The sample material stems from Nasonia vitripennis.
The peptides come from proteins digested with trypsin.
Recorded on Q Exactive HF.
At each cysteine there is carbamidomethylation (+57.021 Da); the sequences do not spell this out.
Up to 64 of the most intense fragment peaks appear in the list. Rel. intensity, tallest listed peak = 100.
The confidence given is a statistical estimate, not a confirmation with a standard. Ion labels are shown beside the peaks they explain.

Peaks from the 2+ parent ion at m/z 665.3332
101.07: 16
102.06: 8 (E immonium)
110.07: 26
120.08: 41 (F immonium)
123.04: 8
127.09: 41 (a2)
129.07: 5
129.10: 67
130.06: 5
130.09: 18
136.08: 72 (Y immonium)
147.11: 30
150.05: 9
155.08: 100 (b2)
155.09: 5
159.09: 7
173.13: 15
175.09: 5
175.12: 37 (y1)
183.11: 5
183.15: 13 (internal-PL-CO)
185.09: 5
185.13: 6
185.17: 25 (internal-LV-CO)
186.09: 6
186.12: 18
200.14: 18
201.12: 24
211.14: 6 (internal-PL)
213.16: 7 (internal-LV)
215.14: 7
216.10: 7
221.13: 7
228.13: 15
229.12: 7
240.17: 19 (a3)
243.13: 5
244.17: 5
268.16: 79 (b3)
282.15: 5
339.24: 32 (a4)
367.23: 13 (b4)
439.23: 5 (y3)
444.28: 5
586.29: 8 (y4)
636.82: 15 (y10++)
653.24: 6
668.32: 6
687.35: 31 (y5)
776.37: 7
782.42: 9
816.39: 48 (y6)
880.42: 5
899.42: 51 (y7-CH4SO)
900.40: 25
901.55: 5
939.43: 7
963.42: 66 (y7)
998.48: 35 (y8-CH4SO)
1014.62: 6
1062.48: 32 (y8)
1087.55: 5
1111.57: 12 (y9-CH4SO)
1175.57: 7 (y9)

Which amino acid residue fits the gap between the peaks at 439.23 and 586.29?
The distance between the peaks is 147.06, which fits the residue mass of phenylalanine (F), 147.07.

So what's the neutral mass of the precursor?
Evaluating 2 × (m/z − 1.00728) gives 1328.652 Da.

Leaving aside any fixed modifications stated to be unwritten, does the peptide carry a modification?
Yes, the peptide bears oxidation on M5.

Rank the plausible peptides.
1. GPLVM(+15.99)ETFTYR	0.90

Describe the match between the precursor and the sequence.
The theoretical value, m/z 665.3290, yields a relative error of +6.3 ppm.